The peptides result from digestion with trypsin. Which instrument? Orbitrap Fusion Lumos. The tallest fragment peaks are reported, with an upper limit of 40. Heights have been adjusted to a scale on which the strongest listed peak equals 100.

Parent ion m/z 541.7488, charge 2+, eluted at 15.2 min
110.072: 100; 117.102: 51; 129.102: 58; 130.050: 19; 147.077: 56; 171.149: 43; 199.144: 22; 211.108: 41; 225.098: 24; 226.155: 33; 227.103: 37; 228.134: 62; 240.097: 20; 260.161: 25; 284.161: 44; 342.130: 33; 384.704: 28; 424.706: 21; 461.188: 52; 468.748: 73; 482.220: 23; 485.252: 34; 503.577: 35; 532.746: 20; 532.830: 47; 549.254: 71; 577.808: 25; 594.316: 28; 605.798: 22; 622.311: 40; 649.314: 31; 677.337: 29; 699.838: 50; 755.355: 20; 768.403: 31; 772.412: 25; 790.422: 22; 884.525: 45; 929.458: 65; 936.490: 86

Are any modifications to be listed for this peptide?
No, none to report.

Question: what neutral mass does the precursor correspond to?
1081.483 Da, i.e. (m/z − 1.00728) × 2.

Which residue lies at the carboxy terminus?
Threonine, symbol T.

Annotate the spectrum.
| m/z | ion |
|---|---|
| 461.188 | y4 |
| 225.098 | b2 |
| 485.252 | b4 |
| 622.311 | b5 |
| 424.706 | b7++ |
| 482.220 | b8++ |
| 594.316 | a5 |
| 532.746 | p-H2O++ |
| 110.072 | immonium H |

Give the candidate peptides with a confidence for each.
HSLFHPEDT
Certainty: high
Next best: none in contention